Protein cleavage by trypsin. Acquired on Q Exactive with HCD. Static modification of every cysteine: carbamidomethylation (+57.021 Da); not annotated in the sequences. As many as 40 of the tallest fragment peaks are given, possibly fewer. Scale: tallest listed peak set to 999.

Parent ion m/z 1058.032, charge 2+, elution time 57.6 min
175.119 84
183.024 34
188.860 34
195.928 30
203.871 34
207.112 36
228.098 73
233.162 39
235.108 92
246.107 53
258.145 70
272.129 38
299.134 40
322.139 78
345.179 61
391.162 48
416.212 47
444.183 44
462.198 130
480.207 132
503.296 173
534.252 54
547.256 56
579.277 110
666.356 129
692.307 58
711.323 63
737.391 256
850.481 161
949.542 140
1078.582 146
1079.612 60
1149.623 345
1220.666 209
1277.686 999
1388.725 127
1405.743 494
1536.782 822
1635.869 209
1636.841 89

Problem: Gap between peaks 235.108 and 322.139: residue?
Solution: Here the gap is 87.031, a match for serine (S) with its residue mass of 87.032.

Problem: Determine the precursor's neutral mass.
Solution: Mass (neutral) 2114.049 Da, computed as (m/z − 1.00728) × 2.

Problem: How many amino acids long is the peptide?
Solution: Number of residues: 21.

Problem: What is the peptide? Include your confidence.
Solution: YASSAVMQGAAEVIAYGTAVR
Conf.: 99%

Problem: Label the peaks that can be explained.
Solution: 175.119: y(1), 503.296: y(5), 666.356: y(6), 737.391: y(7), 850.481: y(8), 949.542: y(9), 1078.582: y(10), 1149.623: y(11), 1220.666: y(12), 1277.686: y(13), 1405.743: y(14), 1536.782: y(15), 1635.869: y(16), 235.108: b(2), 322.139: b(3), 480.207: b(5), 579.277: b(6), 1388.725: y(14)-NH3, 391.162: b(4)-H2O, 462.198: b(5)-H2O, 692.307: b(7)-H2O, 207.112: a(2), 228.098: int(ASS-H2O), 246.107: int(ASS), 258.145: int(SAV), 345.179: int(SSAV)